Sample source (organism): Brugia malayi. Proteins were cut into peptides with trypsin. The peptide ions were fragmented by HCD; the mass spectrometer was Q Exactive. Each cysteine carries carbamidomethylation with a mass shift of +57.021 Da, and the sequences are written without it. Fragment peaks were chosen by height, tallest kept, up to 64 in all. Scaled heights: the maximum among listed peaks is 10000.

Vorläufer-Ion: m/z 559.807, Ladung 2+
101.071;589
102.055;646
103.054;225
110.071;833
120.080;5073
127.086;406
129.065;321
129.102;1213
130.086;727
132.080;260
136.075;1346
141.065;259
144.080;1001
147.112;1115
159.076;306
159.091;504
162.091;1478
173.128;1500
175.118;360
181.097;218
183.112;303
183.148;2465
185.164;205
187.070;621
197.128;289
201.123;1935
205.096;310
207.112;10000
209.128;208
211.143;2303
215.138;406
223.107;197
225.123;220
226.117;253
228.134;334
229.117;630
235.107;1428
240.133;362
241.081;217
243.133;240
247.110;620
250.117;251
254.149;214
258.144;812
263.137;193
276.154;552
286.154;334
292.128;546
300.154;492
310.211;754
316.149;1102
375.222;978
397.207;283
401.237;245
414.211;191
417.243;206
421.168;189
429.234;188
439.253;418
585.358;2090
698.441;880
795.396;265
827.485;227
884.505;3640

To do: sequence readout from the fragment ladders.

The precursor has m/z 559.807 and charge 2+, which gives a neutral mass of 1117.599 Da.

y ladder from the C-terminus, baseline water + proton = 19.018:
y1 147.112: +128.094 = K
y2 276.154: +129.042 = E
y3 375.222: +99.068 = V
y5 585.358: +210.136 = possibly L/I + P
y6 698.441: +113.083 = L/I
y7 827.485: +129.044 = E
y8 884.505: +57.020 = G
How far from the last y ion to MH+? 234.10 = possibly A + Y, or F + S, or H + P

Reading the b ions from the N-terminus, with a proton (1.007) as the start:
b2 235.107: +234.100 = possibly A + Y, or F + S, or H + P
b3 292.128: +57.021 = G
b4 421.168: +129.040 = E

These singly charged ions give only part of the sequence: {234.100}GEL{210.136}VEK. Any L could be I.

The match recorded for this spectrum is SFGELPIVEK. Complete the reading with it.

234.100 Da is SF, whose residues add up to 234.100.
210.136 Da is PI, whose residues add up to 210.137.
Total: 1117.602 Da calculated, 1117.599 Da from the precursor.

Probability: 0.99
Interpreted peaks:
E immonium: 102.055
F immonium: 120.080
y1-H2O: 129.102
y1-NH3: 130.086
y1: 147.112
int. GE-CO: 159.076
int. LP-CO: 183.148
int. GE: 187.070
int. VE-CO: 201.123
int. FG: 205.096
a2: 207.112
int. LP: 211.143
int. EL-CO: 215.138
int. EL-H2O: 225.123
int. VE: 229.117
b2: 235.107
int. EL: 243.133
y2-H2O: 258.144
y2: 276.154
b3: 292.128
int. GEL: 300.154
int. PIV: 310.211
y3: 375.222
int. GELP: 397.207
b4: 421.168
int. PIVE: 439.253
y5: 585.358
y6: 698.441
y7: 827.485
y8: 884.505